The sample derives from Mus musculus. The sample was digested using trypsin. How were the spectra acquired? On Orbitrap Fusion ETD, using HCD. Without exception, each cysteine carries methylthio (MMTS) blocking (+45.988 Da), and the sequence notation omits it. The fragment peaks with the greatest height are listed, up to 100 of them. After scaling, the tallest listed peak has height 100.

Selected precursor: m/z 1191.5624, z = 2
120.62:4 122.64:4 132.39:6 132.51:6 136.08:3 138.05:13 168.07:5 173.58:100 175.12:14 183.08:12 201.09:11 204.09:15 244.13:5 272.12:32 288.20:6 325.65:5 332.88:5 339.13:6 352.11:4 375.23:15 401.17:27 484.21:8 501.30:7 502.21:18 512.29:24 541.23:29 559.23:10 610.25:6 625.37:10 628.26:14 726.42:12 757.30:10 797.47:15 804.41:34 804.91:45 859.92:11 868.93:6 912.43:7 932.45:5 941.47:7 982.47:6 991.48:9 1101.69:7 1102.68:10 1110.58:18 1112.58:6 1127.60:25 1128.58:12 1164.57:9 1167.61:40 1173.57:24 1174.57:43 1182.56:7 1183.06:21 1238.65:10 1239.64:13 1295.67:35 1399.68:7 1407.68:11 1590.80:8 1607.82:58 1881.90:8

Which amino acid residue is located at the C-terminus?
Arginine [R].

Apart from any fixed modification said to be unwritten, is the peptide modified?
Reportable modification: yes; acetylation on the N-terminus.

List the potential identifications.
[Acetyl]-SAAETGSEPSQGAGPSEATLHSLR (prob. 99%)

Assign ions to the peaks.
175.12 = y1; 288.20 = y2; 375.23 = y3; 512.29 = y4; 625.37 = y5; 726.42 = y6; 797.47 = y7; 1110.58 = y10; 1167.61 = y11; 1238.65 = y12; 1295.67 = y13; 1607.82 = y16; 804.41 = y16^2; 868.93 = y17^2; 991.48 = y20^2; 201.09 = b2; 272.12 = b3; 401.17 = b4; 502.21 = b5; 559.23 = b6; 1590.80 = y16-NH3; 859.92 = y17-H2O^2; 932.45 = y19-NH3^2; 982.47 = y20-H2O^2; 183.08 = b2-H2O; 484.21 = b5-H2O; 541.23 = b6-H2O; 628.26 = b7-H2O; 757.30 = b8-H2O; 244.13 = a3; 1182.56 = p-H2O^2; 1183.06 = p-NH3^2; 804.91 = y16^2 isotope